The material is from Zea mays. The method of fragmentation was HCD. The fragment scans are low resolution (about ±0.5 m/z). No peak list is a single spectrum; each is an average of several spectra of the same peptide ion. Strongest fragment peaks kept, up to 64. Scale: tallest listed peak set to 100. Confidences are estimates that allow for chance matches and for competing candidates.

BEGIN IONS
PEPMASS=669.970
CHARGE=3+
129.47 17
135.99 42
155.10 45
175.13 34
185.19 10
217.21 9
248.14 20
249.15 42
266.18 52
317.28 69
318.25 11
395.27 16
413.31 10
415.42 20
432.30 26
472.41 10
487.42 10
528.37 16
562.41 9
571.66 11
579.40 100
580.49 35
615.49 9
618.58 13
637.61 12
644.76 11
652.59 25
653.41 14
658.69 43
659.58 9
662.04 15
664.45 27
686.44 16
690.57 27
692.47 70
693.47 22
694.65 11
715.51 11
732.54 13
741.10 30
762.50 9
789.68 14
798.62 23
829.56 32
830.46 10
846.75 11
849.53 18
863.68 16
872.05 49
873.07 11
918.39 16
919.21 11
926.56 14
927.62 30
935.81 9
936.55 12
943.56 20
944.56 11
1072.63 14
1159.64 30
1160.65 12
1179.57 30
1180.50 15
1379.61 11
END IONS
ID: HQFDTGYSENHLFDAAR
Probability correct: 99%
Close rivals: nothing close
Mods: none
Calculated mass: 2006.8871 Da
Residues whose order the peaks leave open: H1-Q2
Peak annotations: 135.99 [imm(Y)]; 175.13 [y1]; 248.14 [b2-H2O]; 249.15 [b2-NH3]; 266.18 [b2]; 317.28 [y3]; 395.27 [b3-H2O]; 413.31 [b3]; 432.30 [y4]; 472.41 [y8²⁺]; 562.41 [y5-NH3]; 579.40 [y5]; 658.69 [b11²⁺]; 662.04 [y11²⁺]; 686.44 [b6]; 690.57 [y12²⁺]; 692.47 [y6]; 693.47 [y6 isotope]; 715.51 [b12²⁺]; 741.10 [y13²⁺]; 798.62 [y14²⁺]; 829.56 [y7]; 830.46 [y7 isotope]; 846.75 [b14²⁺]; 849.53 [b7]; 872.05 [y15²⁺]; 926.56 [y8-NH3]; 943.56 [y8]; 944.56 [y8 isotope]; 1072.63 [y9]; 1159.64 [y10]; 1160.65 [y10 isotope]; 1179.57 [b10]; 1180.50 [b10 isotope]; 1379.61 [y12]